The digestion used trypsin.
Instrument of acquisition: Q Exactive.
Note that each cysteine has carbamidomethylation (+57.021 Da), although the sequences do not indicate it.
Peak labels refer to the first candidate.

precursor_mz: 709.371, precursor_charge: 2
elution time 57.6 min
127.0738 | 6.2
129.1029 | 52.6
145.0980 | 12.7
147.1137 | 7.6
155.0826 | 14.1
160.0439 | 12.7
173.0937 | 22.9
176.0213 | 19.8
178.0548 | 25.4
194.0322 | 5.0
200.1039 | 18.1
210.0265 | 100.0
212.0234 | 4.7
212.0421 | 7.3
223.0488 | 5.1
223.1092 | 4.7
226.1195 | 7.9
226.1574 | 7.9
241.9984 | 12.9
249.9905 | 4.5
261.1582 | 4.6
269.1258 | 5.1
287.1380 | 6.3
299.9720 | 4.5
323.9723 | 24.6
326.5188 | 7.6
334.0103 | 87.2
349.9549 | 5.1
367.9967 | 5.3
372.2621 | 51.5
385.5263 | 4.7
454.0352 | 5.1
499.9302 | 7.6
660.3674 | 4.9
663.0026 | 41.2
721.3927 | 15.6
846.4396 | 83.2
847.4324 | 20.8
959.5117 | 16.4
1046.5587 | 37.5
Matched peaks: 147.1137 is y1+, 372.2621 is y3+, 846.4396 is y7+, 1046.5587 is y9+, 173.0937 is b2+, 129.1029 is y1-H2O+, 155.0826 is b2-H2O+, 226.1195 is b3-H2O+, 145.0980 is a2+, 269.1258 is int. AQS-H2O, 287.1380 is int. AQS
Putative peptide: ATAQSLPFDDPKK [0.99]
Cleavages seen: 5 of 12; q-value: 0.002; Observed mass: 1416.727 Da